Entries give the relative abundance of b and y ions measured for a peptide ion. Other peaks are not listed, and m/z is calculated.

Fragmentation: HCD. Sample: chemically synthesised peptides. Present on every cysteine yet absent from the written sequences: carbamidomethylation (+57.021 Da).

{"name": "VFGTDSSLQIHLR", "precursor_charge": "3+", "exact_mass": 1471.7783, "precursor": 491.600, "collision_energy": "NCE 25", "mass_to_charge": [175.12, 247.14, 288.20, 304.17, 425.26, 433.76, 477.28, 534.79, 538.35, 585.32, 613.83, 666.40, 687.36, 779.49, 866.52, 953.55, 1068.58], "RelativeIntensity": [0.040, 0.150, 0.050, 0.020, 0.100, 0.020, 0.070, 0.100, 0.080, 0.080, 1.000, 0.100, 0.370, 0.050, 0.050, 0.040, 0.030], "assignment": ["y1", "b2", "y2", "b3", "y3", "y7^2", "y8^2", "y9^2", "y4", "y10^2", "y11^2", "y5", "y12^2", "y6", "y7", "y8", "y9"]}

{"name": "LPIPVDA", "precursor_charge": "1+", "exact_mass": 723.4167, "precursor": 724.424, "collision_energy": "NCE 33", "mass_to_charge": [205.08, 211.14, 304.15, 324.23, 401.20, 421.28, 514.29, 520.35, 611.34, 635.38], "RelativeIntensity": [0.030, 0.330, 0.050, 0.100, 1.000, 0.050, 0.050, 0.040, 0.040, 0.030], "assignment": ["y2", "b2", "y3", "b3", "y4", "b4", "y5", "b5", "y6", "b6"]}

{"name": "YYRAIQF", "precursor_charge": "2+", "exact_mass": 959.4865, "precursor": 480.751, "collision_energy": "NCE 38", "mass_to_charge": [166.09, 277.64, 327.13, 483.24, 554.27, 634.37, 667.36, 795.41, 797.43], "RelativeIntensity": [0.860, 0.060, 0.080, 1.000, 0.920, 0.220, 0.400, 0.180, 0.230], "assignment": ["y1", "b4^2", "b2", "b3", "b4", "y5", "b5", "b6", "y6"]}

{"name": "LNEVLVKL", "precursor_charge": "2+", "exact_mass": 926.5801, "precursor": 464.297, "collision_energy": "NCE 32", "mass_to_charge": [132.10, 228.13, 260.20, 357.18, 359.27, 456.25, 472.35, 571.42, 668.40, 700.46, 796.49, 814.50], "RelativeIntensity": [0.750, 0.420, 1.000, 0.140, 0.330, 0.350, 0.260, 0.120, 0.650, 0.190, 0.230, 0.370], "assignment": ["y1", "b2", "y2", "b3", "y3", "b4", "y4", "y5", "b6", "y6", "b7", "y7"]}

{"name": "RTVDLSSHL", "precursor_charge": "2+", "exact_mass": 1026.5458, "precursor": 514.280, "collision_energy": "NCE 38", "mass_to_charge": [132.10, 258.16, 269.16, 356.19, 357.22, 443.22, 448.73, 472.25, 556.31, 585.34, 671.34, 672.37, 759.40, 871.45, 896.46], "RelativeIntensity": [0.020, 0.020, 0.500, 0.100, 0.040, 0.060, 0.100, 0.870, 0.050, 0.200, 0.020, 0.310, 1.000, 0.010, 0.030], "assignment": ["y1", "b2", "y2", "y3", "b3", "y4", "b8^2", "b4", "y5", "b5", "y6", "b6", "b7", "y8", "b8"]}